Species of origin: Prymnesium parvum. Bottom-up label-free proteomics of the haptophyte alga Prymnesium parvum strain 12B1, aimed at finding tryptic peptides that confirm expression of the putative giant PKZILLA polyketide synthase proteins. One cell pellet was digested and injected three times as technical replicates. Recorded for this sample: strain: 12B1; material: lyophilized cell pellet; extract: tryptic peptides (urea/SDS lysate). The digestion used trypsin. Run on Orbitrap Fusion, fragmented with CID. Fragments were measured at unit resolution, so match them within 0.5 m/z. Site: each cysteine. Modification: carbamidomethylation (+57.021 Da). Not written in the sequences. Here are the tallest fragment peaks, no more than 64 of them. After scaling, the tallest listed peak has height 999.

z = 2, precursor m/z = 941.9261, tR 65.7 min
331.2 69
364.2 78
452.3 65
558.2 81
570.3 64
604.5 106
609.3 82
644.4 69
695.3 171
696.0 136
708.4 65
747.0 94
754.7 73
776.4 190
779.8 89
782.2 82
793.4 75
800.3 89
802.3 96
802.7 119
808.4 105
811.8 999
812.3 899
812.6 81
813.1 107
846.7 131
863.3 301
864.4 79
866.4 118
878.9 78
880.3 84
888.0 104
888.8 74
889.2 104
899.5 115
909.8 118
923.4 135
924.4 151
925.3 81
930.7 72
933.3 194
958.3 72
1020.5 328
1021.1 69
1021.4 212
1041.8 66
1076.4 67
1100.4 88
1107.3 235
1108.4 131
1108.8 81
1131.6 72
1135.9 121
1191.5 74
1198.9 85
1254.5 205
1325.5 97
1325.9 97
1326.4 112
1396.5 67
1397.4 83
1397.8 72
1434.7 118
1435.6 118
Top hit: FLPEAAM[Oxidation]SPDGM[Oxidation]NTLEK (0.99)
Precursor error: -5.9 ppm; Share of listed intensity explained: 35%; Bonds covered: 9 of 16; Protein match: Glucose-methanol-choline oxidoreductase N-terminal domain-containing protein (AB1Y20_016474, A0AB34IGA6); Protein positions: 414-430
Explained peaks:
y5	604.5
y7	808.4
y8	923.4
y9	1020.5
y10	1107.3
y11	1254.5
y12	1325.5
y13	1396.5
y15(2+)	811.8
b5	558.2
b7	776.4
b8	863.3
b8 isotope	864.4
y10 isotope	1108.4